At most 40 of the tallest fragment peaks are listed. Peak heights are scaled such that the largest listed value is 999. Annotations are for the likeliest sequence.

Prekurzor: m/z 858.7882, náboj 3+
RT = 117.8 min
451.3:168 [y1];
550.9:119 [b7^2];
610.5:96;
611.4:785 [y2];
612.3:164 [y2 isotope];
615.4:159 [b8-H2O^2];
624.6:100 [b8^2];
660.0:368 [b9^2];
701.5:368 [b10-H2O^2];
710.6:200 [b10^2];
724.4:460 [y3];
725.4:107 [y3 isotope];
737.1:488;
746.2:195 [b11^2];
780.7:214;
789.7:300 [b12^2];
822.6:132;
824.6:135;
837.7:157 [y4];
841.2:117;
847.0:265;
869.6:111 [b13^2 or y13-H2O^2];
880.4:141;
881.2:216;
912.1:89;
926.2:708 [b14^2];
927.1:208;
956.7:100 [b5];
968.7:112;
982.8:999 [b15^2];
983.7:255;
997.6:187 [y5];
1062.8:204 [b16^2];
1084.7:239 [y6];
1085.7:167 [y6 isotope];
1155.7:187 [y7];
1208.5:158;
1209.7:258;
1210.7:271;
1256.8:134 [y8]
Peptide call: [TMTpro]-IIQC[Carbamidomethyl]HGSFATASC[Carbamidomethyl]LIC[Carbamidomethyl]K[TMTpro] [firm, 99%]
PTMs: a TMTpro tag on the N-terminus, carbamidomethylation on C4, carbamidomethylation on C13, carbamidomethylation on C16 and a TMTpro tag on K17
Chemical formula: C99[13C]14H186N26[15N]4O31S3
Calculated monoisotopic mass: 2573.3414 Da
Share of listed intensity explained: 68%
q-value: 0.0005
Order taken from the database: I1-H5, G6-S7

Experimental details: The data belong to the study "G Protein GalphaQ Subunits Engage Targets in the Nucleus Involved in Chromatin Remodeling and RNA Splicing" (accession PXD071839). The biological material was derived from Homo sapiens. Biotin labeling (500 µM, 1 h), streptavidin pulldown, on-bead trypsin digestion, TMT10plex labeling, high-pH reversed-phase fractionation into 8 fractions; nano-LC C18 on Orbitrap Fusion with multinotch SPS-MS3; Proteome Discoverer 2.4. Sample conditions: strain: HEK293A; material: cells; extract: streptavidin pulldown of biotinylated proteins; multiplexed conditions: Galphaq(Q209L)-TurboID, Galphaq(wild type)-TurboID, TurboID-CaaX control. Peptides were generated by digestion with trypsin. Instrument used: Orbitrap Fusion. Fragmentation used: CID. Fragment tolerance: 0.5 m/z.